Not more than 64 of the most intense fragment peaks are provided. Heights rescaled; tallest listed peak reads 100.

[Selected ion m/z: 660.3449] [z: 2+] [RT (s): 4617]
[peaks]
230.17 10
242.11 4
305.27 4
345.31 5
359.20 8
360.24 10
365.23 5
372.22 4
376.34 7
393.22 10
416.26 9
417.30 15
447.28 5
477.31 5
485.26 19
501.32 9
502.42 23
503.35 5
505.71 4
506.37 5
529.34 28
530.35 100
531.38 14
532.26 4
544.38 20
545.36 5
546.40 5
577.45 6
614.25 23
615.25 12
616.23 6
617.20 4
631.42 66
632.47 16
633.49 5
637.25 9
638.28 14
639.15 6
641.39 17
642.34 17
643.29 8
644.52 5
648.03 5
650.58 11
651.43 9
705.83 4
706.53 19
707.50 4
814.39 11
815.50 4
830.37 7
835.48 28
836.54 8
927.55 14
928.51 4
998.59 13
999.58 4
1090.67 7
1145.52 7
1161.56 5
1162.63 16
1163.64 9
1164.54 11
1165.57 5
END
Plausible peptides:
1) (tmt)-YLAEEYFR [confident, 99%]
PTMs: a TMT 6/10/11-plex tag on the N-terminus | Chemical formula: C60[13C]4H91N12[15N]O17 | Theoretical neutral mass: 1318.6760 Da | Backbone bonds with an ion: 7 of 7 | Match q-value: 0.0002 | Neutral mass: 1318.675 Da
Marked peaks: 835.48 b5 | 614.25 y4 | 485.26 y3 | 706.53 b4 | 927.55 y7 | 998.59 b6 | 615.25 y4 M+1 | 814.39 y6 | 393.22 b1 | 836.54 b5 M+1 | 1145.52 b7 | 577.45 b3 | 506.37 b2 | 365.23 a1 | 707.50 b4 M+1 | 305.27 y2-NH3 | 928.51 y7 M+1 | 999.58 b6 M+1 | 815.50 y6 M+1 | 372.22 y5^2+

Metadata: The material is from Synechococcus elongatus PCC 7942 = FACHB-805. The sample: strain: PCC 7942; time: dawn; extract: soluble supernatant fraction. The protein sample was treated with trypsin for digestion. Acquisition details: instrument Orbitrap Fusion Lumos, fragmentation CID. Expect fragment mass errors of up to 0.5 m/z.